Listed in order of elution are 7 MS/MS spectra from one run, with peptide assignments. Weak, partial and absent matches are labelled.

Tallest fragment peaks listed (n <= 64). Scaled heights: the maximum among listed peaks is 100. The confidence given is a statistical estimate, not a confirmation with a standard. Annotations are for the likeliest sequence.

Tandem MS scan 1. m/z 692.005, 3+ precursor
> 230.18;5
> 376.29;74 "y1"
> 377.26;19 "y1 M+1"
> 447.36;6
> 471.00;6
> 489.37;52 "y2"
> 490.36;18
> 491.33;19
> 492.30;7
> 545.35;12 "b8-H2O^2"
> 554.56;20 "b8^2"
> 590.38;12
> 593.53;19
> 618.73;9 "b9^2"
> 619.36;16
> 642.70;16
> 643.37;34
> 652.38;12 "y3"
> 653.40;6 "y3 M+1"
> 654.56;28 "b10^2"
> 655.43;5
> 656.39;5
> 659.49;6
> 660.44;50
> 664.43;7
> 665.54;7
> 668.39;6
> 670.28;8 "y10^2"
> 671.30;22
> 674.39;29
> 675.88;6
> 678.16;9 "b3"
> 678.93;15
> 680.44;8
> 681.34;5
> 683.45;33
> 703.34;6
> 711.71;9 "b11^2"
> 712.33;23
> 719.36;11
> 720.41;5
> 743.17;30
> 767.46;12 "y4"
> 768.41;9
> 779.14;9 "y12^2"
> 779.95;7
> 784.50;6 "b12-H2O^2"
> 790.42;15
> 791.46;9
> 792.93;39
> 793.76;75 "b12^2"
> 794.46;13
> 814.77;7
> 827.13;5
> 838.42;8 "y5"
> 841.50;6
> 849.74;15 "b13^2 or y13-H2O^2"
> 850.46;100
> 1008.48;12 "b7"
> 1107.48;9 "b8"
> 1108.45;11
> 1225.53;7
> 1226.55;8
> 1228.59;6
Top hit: (tmt)-QC(cam)C(cam)GTDGVEAN(deam)YIK(tmt)
Est. probability: 98%

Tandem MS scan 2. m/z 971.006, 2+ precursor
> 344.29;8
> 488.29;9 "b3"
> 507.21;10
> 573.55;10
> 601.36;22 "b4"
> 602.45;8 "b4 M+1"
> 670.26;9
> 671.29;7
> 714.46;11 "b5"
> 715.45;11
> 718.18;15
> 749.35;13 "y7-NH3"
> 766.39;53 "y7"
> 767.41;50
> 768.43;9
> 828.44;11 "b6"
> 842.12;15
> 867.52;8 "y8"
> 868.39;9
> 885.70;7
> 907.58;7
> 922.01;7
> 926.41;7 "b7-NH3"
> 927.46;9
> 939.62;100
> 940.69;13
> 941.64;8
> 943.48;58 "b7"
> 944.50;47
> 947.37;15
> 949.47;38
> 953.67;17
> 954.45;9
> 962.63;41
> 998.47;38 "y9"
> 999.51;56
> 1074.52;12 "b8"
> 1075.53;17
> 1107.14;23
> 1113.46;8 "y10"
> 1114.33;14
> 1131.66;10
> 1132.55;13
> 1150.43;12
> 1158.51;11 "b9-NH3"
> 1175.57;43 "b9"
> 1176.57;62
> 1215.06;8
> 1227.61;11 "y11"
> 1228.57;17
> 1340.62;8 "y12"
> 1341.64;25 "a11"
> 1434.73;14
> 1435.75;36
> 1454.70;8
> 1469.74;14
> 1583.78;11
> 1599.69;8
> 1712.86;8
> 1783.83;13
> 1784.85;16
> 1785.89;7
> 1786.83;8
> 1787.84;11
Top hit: (tmt)-SGNLLNDMTPPVNPSR
Est. probability: 90%

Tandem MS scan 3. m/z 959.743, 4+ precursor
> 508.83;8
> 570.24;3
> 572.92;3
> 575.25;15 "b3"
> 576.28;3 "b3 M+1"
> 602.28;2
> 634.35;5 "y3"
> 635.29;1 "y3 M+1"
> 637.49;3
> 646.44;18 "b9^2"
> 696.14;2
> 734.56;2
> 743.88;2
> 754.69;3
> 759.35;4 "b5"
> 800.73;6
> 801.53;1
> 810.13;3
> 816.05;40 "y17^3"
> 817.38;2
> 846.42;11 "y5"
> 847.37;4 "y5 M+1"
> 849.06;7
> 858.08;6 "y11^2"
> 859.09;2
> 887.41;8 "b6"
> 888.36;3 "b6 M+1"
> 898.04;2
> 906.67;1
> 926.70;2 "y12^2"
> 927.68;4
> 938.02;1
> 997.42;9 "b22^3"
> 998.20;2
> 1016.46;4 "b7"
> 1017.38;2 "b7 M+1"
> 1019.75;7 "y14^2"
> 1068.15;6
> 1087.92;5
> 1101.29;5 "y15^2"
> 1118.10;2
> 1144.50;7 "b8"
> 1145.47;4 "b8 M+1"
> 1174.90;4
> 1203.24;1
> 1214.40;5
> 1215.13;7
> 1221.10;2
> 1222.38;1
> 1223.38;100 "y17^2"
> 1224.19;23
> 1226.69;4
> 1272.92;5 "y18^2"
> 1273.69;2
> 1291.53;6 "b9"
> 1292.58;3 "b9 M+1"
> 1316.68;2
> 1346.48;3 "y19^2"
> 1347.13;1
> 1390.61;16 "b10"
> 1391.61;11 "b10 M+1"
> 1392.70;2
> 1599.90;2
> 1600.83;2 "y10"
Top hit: (tmt)-ESEPSQEQFVPFYEGHNNGLLK(tmt)PDEEK(tmt) picked at isotope +1
Est. probability: 98%

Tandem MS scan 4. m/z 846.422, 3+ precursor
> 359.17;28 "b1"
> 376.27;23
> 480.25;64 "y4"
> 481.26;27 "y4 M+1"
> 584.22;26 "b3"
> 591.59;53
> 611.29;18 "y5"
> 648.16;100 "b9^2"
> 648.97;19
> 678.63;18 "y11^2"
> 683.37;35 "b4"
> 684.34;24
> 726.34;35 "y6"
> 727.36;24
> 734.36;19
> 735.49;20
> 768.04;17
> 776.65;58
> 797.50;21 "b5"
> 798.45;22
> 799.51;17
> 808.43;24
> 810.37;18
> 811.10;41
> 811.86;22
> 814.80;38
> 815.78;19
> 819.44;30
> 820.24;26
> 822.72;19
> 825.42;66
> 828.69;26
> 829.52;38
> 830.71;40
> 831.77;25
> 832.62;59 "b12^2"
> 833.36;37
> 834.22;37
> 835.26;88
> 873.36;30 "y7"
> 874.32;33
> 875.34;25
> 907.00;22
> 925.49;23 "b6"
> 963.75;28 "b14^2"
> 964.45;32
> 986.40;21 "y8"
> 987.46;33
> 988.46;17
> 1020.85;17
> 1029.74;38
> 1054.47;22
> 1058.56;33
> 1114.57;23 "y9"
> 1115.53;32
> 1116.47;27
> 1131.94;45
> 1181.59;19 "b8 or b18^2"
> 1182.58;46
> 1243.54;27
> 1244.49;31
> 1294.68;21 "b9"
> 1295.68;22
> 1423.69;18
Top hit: (tmt)-EPQVNQQQLQQLM(ox)DMGFTR picked at isotope +1
Est. probability: 45%
Alternative assignments: (tmt)-EPQVNQQ(deam)QLQQLM(ox)DMGFTR 25%; (tmt)-EPQVNQQQLQ(deam)QLM(ox)DMGFTR 10%; (tmt)-EPQVN(deam)QQQLQQLM(ox)DMGFTR 10%

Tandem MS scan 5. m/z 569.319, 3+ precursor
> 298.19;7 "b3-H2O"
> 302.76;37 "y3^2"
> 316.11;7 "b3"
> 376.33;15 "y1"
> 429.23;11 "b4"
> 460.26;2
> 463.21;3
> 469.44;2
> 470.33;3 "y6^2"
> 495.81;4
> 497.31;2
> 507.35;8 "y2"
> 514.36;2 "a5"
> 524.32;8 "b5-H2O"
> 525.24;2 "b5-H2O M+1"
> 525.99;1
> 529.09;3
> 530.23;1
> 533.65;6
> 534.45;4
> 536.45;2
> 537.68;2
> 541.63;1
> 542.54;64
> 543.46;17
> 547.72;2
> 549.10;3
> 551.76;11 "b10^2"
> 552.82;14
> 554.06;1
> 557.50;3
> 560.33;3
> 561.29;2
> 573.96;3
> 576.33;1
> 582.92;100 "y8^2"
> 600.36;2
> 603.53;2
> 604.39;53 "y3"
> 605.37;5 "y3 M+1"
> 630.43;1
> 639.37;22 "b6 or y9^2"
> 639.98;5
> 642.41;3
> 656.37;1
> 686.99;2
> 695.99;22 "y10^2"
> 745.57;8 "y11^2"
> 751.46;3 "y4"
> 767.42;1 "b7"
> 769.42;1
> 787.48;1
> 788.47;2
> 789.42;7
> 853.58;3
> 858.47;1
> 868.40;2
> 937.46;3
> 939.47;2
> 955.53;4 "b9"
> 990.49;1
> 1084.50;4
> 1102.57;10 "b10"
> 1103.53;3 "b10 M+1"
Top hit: DTVLLPQTSFPMK(tmt)
Est. probability: 99%

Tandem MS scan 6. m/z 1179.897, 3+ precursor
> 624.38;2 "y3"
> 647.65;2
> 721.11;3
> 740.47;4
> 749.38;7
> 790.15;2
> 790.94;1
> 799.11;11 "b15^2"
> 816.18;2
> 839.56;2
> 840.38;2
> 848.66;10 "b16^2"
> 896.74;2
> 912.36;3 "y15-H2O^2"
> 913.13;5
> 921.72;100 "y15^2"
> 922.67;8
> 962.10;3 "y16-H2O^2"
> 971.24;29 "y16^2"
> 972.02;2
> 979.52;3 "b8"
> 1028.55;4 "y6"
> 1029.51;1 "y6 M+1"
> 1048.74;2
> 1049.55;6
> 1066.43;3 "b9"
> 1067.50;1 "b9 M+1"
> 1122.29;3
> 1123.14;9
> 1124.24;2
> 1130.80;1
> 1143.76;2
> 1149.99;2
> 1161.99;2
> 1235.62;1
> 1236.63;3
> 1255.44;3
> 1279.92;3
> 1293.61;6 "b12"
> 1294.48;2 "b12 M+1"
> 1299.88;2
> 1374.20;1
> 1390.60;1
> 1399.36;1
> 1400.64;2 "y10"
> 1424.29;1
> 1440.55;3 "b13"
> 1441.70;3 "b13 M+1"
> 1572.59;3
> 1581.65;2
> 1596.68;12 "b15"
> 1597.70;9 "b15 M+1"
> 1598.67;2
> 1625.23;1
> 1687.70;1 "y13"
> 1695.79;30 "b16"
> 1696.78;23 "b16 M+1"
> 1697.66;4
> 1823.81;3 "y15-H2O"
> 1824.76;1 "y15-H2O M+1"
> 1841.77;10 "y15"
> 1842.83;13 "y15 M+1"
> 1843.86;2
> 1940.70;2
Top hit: (tmt)-GSESSNSTSGGLFGVVPGGTETGDVC(cam)EDTFK(tmt) picked at isotope +1
Est. probability: 90%

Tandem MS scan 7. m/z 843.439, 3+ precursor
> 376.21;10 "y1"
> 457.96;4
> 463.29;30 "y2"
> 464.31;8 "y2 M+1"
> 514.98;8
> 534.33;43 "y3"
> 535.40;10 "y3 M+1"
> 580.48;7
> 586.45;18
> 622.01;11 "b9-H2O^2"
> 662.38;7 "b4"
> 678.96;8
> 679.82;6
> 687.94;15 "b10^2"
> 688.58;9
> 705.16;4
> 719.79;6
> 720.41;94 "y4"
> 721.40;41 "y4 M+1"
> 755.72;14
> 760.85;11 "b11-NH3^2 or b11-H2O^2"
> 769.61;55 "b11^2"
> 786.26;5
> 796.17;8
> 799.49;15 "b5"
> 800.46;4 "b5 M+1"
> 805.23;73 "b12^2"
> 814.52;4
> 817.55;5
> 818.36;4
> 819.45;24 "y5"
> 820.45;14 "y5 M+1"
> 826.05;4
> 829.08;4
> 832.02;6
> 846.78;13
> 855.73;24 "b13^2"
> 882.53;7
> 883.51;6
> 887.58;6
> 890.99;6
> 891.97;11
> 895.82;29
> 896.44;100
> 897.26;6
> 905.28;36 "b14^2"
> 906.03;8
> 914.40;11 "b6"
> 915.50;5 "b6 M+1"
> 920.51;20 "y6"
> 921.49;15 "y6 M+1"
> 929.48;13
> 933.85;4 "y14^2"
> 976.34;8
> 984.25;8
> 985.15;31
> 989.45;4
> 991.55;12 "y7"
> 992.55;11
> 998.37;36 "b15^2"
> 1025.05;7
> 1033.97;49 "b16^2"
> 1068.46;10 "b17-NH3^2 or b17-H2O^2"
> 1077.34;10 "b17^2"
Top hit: (tmt)-LFTAHN(deam)NMTNYATVWASK(tmt)
Est. probability: 80%
Alternative assignments: (tmt)-LFTAHNN(deam)MTNYATVWASK(tmt) 15%

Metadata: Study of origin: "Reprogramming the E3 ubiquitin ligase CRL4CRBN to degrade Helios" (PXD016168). Taxon: Homo sapiens. Conditions of this sample: run type: fraction series; strain: Jurkat; material: cells; health: T-cell acute lymphoblastic leukemia cell line; time: 4 hours; tmt channels: vehicle (DMSO) x3, ALV1 1 µM, ALV2 1 µM; fraction: 5. Protein cleavage by trypsin. Spectra were acquired by CID fragmentation; the instrument was Orbitrap Fusion Lumos. Fragment m/z values are accurate only to about 0.5.